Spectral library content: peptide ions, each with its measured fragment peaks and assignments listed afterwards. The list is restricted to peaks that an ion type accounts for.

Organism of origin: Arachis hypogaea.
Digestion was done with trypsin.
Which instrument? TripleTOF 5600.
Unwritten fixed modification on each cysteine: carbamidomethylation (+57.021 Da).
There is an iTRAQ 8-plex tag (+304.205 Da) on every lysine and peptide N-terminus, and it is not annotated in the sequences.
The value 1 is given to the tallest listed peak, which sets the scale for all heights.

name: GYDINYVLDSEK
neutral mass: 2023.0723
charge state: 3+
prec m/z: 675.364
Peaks
136.074	1.00 <Imm-Y>
640.324	0.73 <b3>
867.450	0.68 <b5>
451.320	0.36 <y1>
753.413	0.24 <b4>
362.236	0.18 <b1>
580.349	0.18 <y2>
305.212	0.16 <intact tag>
895.504	0.16 <y5>
1030.508	0.14 <b6>
667.391	0.14 <y3>
525.289	0.10 <b2>
725.410	0.07 <a4>
Certainty: almost certain

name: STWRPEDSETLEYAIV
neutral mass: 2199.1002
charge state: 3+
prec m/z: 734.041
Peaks
136.075	1.00 <Imm-Y>
868.410	0.91 <b12^2+>
1493.707	0.80 <b10>
1735.860	0.74 <b12>
1606.804	0.38 <b11>
985.465	0.28 <b14^2+>
1475.701	0.25 <b10-H2O>
1392.660	0.23 <b9>
1707.854	0.21 <y14>
859.425	0.21 <b12-H2O^2+>
1588.803	0.20 <b11-H2O>
1176.610	0.20 <b7>
949.963	0.17 <b13^2+>
Certainty: almost certain